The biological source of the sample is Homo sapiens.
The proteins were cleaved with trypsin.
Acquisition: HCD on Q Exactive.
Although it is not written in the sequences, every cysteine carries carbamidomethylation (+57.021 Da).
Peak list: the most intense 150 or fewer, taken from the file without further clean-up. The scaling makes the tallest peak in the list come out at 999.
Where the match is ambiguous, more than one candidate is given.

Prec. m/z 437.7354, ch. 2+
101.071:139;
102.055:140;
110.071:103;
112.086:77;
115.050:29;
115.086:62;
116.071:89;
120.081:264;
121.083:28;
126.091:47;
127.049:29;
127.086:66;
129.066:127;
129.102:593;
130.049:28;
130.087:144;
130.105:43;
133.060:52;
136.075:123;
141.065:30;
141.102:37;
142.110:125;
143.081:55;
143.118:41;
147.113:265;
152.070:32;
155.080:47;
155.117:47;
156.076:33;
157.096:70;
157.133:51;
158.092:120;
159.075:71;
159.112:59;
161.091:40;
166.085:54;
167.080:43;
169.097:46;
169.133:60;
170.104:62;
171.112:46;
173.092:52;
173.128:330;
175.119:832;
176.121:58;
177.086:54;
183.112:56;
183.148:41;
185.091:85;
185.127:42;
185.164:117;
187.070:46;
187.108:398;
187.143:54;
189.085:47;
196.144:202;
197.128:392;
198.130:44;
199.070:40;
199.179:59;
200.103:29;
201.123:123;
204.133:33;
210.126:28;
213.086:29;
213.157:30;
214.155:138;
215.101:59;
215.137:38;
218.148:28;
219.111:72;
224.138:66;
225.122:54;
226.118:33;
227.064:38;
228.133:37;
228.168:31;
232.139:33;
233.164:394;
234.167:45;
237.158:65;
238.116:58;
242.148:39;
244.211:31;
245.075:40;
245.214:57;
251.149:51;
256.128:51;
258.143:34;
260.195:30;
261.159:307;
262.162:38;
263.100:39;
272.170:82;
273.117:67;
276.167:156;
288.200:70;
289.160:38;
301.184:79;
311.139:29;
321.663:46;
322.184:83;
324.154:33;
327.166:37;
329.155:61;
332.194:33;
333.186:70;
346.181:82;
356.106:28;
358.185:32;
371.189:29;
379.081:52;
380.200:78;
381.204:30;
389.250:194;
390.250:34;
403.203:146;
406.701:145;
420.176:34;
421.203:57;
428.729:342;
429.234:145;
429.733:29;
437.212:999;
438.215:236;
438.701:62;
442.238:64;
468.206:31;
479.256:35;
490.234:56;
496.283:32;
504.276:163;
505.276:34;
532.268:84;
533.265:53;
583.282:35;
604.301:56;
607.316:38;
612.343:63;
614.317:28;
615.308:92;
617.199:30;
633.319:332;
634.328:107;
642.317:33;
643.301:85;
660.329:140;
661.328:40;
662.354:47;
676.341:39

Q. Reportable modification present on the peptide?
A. Modifications to report: none.

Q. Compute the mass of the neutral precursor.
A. (m/z − 1.00728) × 2 = 873.456 Da.

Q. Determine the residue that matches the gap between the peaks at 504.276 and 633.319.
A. The separation is 129.043, consistent with glutamate (E) at residue mass 129.043.

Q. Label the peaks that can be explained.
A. a1 101.071; E immonium 102.055; R-NH3 immonium 112.086; y1-NH3 158.092; y1 175.119; y1 M+1 176.121; a2 214.155; b2-H2O 224.138; b2-NH3 225.122; b2 242.148; y2 276.167; b3 371.189; y3 389.250; y3 M+1 390.250; precursor-H2O^2 428.729; precursor-H2O^2 M+1 429.234; precursor-H2O^2 M+2 429.733; b4-H2O 468.206; y4 504.276; y4 M+1 505.276; y5-H2O 615.308; y5 633.319; y5 M+1 634.328

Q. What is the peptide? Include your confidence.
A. {"QIEDLTR": "good, 95%"}

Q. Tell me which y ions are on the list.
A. y1, y2, y3, y4 and y5.

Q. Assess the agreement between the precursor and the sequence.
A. The calculated m/z comes out at 437.7351, for an error of +0.7 ppm.

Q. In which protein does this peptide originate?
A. Splicing factor 1 (SF1, Q15637), residues 57 to 63.